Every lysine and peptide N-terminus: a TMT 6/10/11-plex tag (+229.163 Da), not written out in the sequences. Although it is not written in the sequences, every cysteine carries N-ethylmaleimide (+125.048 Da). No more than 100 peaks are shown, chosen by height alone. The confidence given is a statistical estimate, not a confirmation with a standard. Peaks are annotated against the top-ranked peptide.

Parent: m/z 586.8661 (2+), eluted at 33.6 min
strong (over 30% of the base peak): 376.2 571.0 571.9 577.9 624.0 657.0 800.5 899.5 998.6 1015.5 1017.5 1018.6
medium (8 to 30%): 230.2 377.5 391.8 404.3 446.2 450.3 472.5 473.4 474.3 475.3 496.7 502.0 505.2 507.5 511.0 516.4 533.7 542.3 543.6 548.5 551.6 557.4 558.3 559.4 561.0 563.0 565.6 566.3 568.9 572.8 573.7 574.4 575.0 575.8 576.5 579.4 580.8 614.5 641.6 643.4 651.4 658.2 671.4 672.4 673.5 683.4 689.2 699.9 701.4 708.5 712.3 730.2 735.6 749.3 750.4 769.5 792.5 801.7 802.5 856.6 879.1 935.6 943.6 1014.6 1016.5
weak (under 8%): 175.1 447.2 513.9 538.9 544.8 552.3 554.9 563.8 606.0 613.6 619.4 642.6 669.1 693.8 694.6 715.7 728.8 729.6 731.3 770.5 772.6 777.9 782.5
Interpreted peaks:
175.1  y1+
559.4  y5+
672.4  y6+
769.5  y7+
856.6  y8+
404.3  b2+
701.4  b5+
800.5  b6+
899.5  b7+
998.6  b8+
542.3  y5-NH3+
683.4  b5-H2O+
782.5  b6-H2O+
376.2  a2+
577.9  precursor-H2O++
673.5  y6+ M+1
770.5  y7+ M+1
First choice: SSPLSVVVR
Certainty: 0.99
Lower-ranked matches: none found
Chemical formula: C49[13C]4H94N13[15N]O15 | Monoisotopic mass: 1171.7128 Da | Bonds covered: 8 of 8 | From protein: Sialoadhesin (Siglec1, Q62230) | Protein's organism: Mus musculus | Neutral mass: 1171.718 Da

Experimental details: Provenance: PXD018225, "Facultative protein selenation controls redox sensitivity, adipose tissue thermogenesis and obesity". Species of origin: Mus musculus. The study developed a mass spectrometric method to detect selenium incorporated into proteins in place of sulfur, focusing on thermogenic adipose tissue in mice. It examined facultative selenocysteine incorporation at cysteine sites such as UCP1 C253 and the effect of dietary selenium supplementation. The peptides result from digestion with trypsin. Mass spectrometer LTQ Orbitrap Velos, fragmentation CID. MS2 resolution: low (0.5 m/z tolerance).